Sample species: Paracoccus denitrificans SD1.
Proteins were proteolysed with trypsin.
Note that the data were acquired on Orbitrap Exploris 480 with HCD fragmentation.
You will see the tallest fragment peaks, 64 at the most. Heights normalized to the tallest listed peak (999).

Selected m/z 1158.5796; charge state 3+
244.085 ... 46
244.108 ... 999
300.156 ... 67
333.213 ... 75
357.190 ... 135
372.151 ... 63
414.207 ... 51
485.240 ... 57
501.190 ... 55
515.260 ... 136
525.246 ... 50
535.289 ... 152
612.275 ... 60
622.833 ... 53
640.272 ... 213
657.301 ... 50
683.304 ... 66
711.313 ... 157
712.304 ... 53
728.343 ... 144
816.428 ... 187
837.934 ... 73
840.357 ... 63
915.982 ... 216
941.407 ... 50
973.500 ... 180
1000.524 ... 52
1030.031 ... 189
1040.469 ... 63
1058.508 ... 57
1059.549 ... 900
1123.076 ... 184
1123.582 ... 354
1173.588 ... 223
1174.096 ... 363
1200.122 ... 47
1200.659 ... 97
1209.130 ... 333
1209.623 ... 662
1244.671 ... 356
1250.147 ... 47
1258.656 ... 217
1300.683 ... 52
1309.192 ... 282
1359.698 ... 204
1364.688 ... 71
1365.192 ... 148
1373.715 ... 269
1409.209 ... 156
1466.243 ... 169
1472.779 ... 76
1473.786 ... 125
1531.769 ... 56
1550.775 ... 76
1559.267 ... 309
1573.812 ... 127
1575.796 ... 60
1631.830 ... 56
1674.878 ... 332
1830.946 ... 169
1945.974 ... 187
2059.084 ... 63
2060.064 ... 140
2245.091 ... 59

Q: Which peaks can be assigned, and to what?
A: y3 at 333.21, y5 at 535.29, y11 at 1059.55, y13 at 1244.67, y13^2+ at 622.83, y14 at 1359.70, y15 at 1472.78, y16 at 1573.81, y17 at 1674.88, y17^2+ at 837.93, y19 at 1830.95, y19^2+ at 915.98, y20 at 1945.97, y20^2+ at 973.50, y21 at 2059.08, y21^2+ at 1030.03, y22^2+ at 1123.08, y23^2+ at 1173.59, y24^2+ at 1209.13, y25^2+ at 1258.66, y26^2+ at 1309.19, y27^2+ at 1373.72, y28^2+ at 1409.21, y29^2+ at 1466.24, y31^2+ at 1559.27, b2 at 244.11, b3 at 357.19, b4 at 414.21, b6 at 657.30, b7 at 728.34, y8-18 at 816.43, y24-18^2+ at 1200.12, y25-17^2+ at 1250.15, y26-17^2+ at 1300.68, y27-18^2+ at 1364.69, y27-17^2+ at 1365.19, y31-17^2+ at 1550.78, b5-18 at 525.25, b6-17 at 640.27, b7-17 at 711.31, b8-17 at 840.36, b9-17 at 941.41, b10-17 at 1040.47, internal IGE at 300.16, internal GENA at 372.15, y22^2+ 13C at 1123.58, y23^2+ 13C at 1174.10, y24^2+ 13C at 1209.62, y15 13C at 1473.79

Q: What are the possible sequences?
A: GWIGENAETVATWLDGVTTLDGKPGAEAVMASVK [almost certain]

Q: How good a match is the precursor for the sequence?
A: The theoretical value, m/z 1158.5801, yields a relative error of -0.4 ppm.

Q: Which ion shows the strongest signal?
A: That's b2 at m/z 244.108, in other words the first 2 residues (GW), charge 1+.

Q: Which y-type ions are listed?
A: y3, y5, y11, y13, y14, y15, y16, y17, y19, y20, y21, y22, y23, y24, y25, y26, y27, y28, y29 and y31.